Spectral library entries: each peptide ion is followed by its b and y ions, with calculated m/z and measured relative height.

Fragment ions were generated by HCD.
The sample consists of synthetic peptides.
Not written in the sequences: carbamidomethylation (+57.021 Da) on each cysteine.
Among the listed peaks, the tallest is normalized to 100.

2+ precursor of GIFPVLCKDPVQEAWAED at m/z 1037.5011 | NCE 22
171.113 10 "b(2)",
263.087 20 "y(2)",
318.181 26 "b(3)",
334.124 24 "y(3)",
415.234 15 "b(4)",
514.302 15 "b(5)",
520.204 62 "y(4)",
591.241 19 "y(5)",
627.386 32 "b(6)",
677.863 8 "b(12)++",
720.284 14 "y(6)",
742.384 31 "b(13)++",
777.903 100 "b(14)++",
780.854 1 "y(13)++",
787.417 18 "b(7)",
848.342 19 "y(7)",
870.943 65 "b(15)++",
878.914 57 "y(15)++",
906.461 48 "b(16)++",
915.512 7 "b(8)",
952.448 20 "y(16)++",
970.982 20 "b(17)++",
1030.539 36 "b(9)",
1044.463 16 "y(9)",
1127.592 2 "b(10)",
1159.490 6 "y(10)",
1226.660 39 "b(11)",
1287.585 10 "y(11)",
1354.719 22 "b(12)",
1447.616 19 "y(12)",
1483.761 27 "b(13)",
1554.798 53 "b(14)",
1560.700 11 "y(13)",
1659.768 3 "y(14)",
1740.878 6 "b(15)",
1756.821 15 "y(15)",
1811.915 2 "b(16)"

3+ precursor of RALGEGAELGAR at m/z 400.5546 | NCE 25
152.092 1 "y(3)++",
175.119 11 "y(1)",
199.629 1 "b(4)++",
208.634 8 "y(4)++",
228.146 2 "b(2)",
246.156 6 "y(2)",
264.150 10 "b(5)++",
273.156 1 "y(5)++",
292.661 8 "b(6)++",
303.178 100 "y(3)",
308.674 1 "y(6)++",
328.180 5 "b(7)++",
337.185 1 "y(7)++",
341.230 9 "b(3)",
392.701 2 "b(8)++",
398.251 17 "b(4)",
416.262 73 "y(4)",
527.294 43 "b(5)",
545.304 56 "y(5)",
584.315 81 "b(6)",
616.341 6 "y(6)",
655.352 48 "b(7)",
673.363 10 "y(7)",
784.395 56 "b(8)",
802.405 1 "y(8)"

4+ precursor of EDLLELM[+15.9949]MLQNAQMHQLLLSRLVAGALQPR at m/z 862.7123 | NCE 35
175.119 25 "y(1)",
245.077 100 "b(2)",
272.172 14 "y(2)",
358.161 88 "b(3)",
471.245 20 "b(4)",
584.352 17 "y(5)",
591.360 5 "y(16)+++",
600.288 20 "b(5)",
640.893 18 "y(12)++",
697.436 18 "y(13)++",
701.405 10 "y(19)+++",
712.410 15 "y(7)",
739.420 16 "y(20)+++",
753.978 21 "y(14)++",
782.106 17 "y(21)+++",
818.007 26 "y(15)++",
819.801 25 "y(22)+++",
886.536 39 "y(16)++",
912.492 18 "y(24)+++",
912.813 31 "b(23)+++",
924.562 7 "y(9)",
950.187 8 "y(25)+++",
952.057 27 "y(17)++",
1016.086 27 "y(18)++",
1051.604 28 "y(19)++",
1108.626 43 "y(20)++",
1172.655 47 "y(21)++",
1229.197 15 "y(22)++",
1294.717 10 "y(23)++"

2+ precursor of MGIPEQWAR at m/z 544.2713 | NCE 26
175.119 1 "y(1)",
189.069 18 "b(2)",
246.156 1 "y(2)",
302.153 15 "b(3)",
393.698 75 "y(6)++",
432.235 2 "y(3)",
450.240 5 "y(7)++",
560.294 5 "y(4)",
689.337 4 "y(5)",
786.389 100 "y(6)",
899.473 1 "y(7)",
956.495 7 "y(8)"

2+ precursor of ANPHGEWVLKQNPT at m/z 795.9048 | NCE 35
186.087 24 "b(2)",
217.118 100 "y(2)",
283.140 5 "b(3)",
331.161 15 "y(3)",
420.199 13 "b(4)",
477.220 6 "b(5)",
587.315 14 "y(5)",
606.263 19 "b(6)",
654.838 3 "y(11)++",
700.399 6 "y(6)",
792.342 17 "b(7)",
891.411 27 "b(8)",
1004.495 15 "b(9)"

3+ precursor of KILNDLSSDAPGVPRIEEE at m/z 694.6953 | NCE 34
148.060 16 "y(1)",
242.186 3 "b(2)",
277.103 2 "y(2)",
292.674 1 "b(5)++",
349.216 1 "b(6)++",
355.270 6 "b(3)",
386.695 3 "y(6)++",
392.732 5 "b(7)++",
436.230 1 "y(7)++",
469.313 2 "b(4)",
493.761 2 "b(9)++",
513.267 44 "y(9)++",
529.280 1 "b(10)++",
548.785 1 "y(10)++",
584.340 14 "b(5)",
675.331 3 "y(5)",
697.424 11 "b(6)",
772.384 100 "y(6)",
782.428 1 "b(15)++",
784.456 6 "b(7)",
871.452 9 "y(7)",
903.491 1 "b(17)++",
928.473 31 "y(8)",
977.492 1 "y(18)++",
986.515 20 "b(9)",
1025.526 49 "y(9)",
1057.552 16 "b(10)",
1096.563 3 "y(10)",
1211.627 4 "b(12)"

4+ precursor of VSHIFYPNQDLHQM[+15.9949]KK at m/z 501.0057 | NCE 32
147.113 14 "y(1)",
184.105 3 "y(4)+++",
187.108 2 "b(2)",
275.208 6 "y(2)",
324.167 30 "b(3)",
344.184 7 "y(5)++",
374.195 3 "b(6)++",
400.726 17 "y(6)++",
418.880 35 "y(10)+++",
422.243 6 "y(3)",
437.251 38 "b(4)",
458.239 8 "y(7)++",
522.269 6 "y(8)++",
550.302 9 "y(4)",
576.272 3 "b(14)+++",
579.290 39 "y(9)++",
584.319 54 "b(5)",
627.817 100 "y(10)++",
634.649 3 "y(15)+++",
687.361 16 "y(5)",
709.348 7 "y(11)++",
747.382 34 "b(6)",
800.445 10 "y(6)",
839.424 3 "y(13)++",
863.904 2 "b(14)++",
915.472 7 "y(7)"

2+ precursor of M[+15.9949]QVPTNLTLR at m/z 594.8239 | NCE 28
175.119 1 "y(1)",
276.101 30 "b(2)",
288.203 1 "y(2)",
375.170 43 "b(3)",
389.251 2 "y(3)",
407.743 5 "y(7)++",
457.277 2 "y(8)++",
502.335 1 "y(4)",
616.378 1 "y(5)",
717.425 2 "y(6)",
800.397 1 "b(7)",
814.478 100 "y(7)",
913.547 15 "y(8)",
1041.605 1 "y(9)"

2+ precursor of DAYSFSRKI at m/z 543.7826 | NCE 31
132.102 2 "y(1)",
187.071 19 "b(2)",
260.197 3 "y(2)",
350.135 13 "b(3)",
369.219 5 "y(6)++",
437.167 4 "b(4)",
450.751 32 "y(7)++",
478.235 4 "b(8)++",
486.269 6 "y(8)++",
503.330 28 "y(4)",
650.398 50 "y(5)",
737.430 100 "y(6)",
900.494 31 "y(7)",
955.463 3 "b(8)"

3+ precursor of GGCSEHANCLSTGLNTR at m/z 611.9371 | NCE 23
115.050 1 "b(2)",
175.119 1 "y(1)",
275.081 4 "b(3)",
276.167 2 "y(2)",
331.185 8 "y(6)++",
374.701 7 "y(7)++",
390.210 8 "y(3)",
407.151 2 "b(8)++",
431.243 1 "y(8)++",
487.166 41 "b(9)++",
503.294 12 "y(4)",
511.258 3 "y(9)++",
543.708 30 "b(10)++",
560.315 46 "y(5)",
587.224 20 "b(11)++",
628.214 2 "b(6)",
637.748 4 "b(12)++",
661.363 44 "y(6)",
666.259 3 "b(13)++",
672.328 1 "y(12)++",
699.252 2 "b(7)",
722.801 2 "b(14)++",
736.849 2 "y(13)++",
748.395 100 "y(7)",
780.365 10 "y(14)++",
813.294 6 "b(8)",
860.380 4 "y(15)++",
861.479 8 "y(8)",
973.325 18 "b(9)",
1086.409 9 "b(10)",
1173.441 3 "b(11)"

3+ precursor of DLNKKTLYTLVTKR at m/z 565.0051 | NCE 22
175.119 48 "y(1)",
229.118 40 "b(2)",
308.711 17 "y(5)++",
359.235 31 "y(6)++",
404.262 63 "y(3)",
440.766 26 "y(7)++",
488.777 28 "b(8)++",
503.330 100 "y(4)",
539.301 46 "b(9)++",
595.843 33 "b(10)++",
611.880 40 "y(10)++",
616.414 54 "y(5)",
645.377 39 "b(11)++",
675.927 26 "y(11)++",
717.462 54 "y(6)",
732.948 76 "y(12)++"